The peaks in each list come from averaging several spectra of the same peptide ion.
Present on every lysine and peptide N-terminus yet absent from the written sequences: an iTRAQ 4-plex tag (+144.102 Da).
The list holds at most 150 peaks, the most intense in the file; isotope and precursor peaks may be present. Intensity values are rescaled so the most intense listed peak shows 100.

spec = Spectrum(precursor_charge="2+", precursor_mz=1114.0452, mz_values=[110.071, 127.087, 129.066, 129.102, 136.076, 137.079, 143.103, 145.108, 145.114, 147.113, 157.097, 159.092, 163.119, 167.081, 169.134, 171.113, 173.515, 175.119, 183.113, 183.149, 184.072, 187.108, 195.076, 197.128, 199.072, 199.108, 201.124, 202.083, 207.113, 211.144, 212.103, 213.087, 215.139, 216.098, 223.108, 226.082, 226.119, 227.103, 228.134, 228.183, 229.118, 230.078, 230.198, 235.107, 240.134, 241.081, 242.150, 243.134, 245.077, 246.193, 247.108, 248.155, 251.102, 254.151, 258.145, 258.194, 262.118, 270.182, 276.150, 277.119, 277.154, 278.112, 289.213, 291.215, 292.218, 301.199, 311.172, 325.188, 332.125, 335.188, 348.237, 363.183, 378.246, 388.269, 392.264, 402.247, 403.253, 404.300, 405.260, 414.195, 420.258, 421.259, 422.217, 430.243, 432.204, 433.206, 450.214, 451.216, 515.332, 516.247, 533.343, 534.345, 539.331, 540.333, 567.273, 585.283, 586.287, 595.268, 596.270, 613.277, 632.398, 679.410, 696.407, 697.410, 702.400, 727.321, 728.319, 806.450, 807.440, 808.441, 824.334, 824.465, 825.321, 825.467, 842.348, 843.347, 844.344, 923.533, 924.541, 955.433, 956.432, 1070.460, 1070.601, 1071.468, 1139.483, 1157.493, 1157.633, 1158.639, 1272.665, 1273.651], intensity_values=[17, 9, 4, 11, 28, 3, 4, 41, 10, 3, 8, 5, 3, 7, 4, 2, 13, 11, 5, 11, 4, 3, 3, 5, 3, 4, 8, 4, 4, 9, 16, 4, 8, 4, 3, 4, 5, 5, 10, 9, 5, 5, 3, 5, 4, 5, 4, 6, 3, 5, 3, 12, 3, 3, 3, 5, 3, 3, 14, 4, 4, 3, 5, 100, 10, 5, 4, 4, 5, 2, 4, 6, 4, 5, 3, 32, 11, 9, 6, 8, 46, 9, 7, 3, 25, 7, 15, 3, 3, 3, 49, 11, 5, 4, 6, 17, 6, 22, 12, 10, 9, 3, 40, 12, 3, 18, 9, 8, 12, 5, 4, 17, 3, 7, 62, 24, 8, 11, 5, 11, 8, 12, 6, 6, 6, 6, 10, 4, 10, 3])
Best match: MSSYNDIDSFVQYLEK (high, 99%)
Elemental formula: C94[13C]6H151N21[15N]2O32S; Theoretical neutral mass: 2226.0758 Da
Fragment ions:
ion	m/z
y1	291.22
y2	420.26
y3	533.34
y4	696.41
y5	824.47
y6	923.53
y7	1070.60
y8	1157.63
y9	1272.67
b1	276.15
b2	363.18
b3	450.21
b4	613.28
b5	727.32
b6	842.35
b7	955.43
b8	1070.46
b9	1157.49
y2-H2O	402.25
y3-H2O	515.33
y5-H2O	806.45
y5-NH3	807.44
b3-H2O	432.20
b4-H2O	595.27
b6-H2O	824.33
b6-NH3	825.32
b9-H2O	1139.48
a1	248.16
a2	335.19
a3	422.22
a4	585.28
internal DI-CO	201.12
internal ND-CO	202.08
internal SF-CO	207.11
internal LE-CO	215.14
internal SY-CO	223.11
internal VQ	228.13
internal DI	229.12
internal ND	230.08
internal SF	235.11
internal LE	243.13
internal SY	251.10
internal YL	277.15
internal YN	278.11
immonium Y	136.08
tag ion	145.11
immonium Y M+1	137.08
y1 M+1	292.22
y2-H2O M+1	403.25
y2 M+1	421.26
b3-H2O M+1	433.21
b3 M+1	451.22
y3 M+1	534.35
a4 M+1	586.29
b4-H2O M+1	596.27
y4 M+1	697.41
b5 M+1	728.32
y5-NH3 M+1	808.44
y5 M+1	825.47
b6 M+1	843.35
b6 M+2	844.34
y6 M+1	924.54
b7 M+1	956.43
b8 M+1	1071.47
y8 M+1	1158.64
y9 M+1	1273.65

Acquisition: In terms of species, the sample is from Plasmodium falciparum. MS/MS fragmentation: HCD.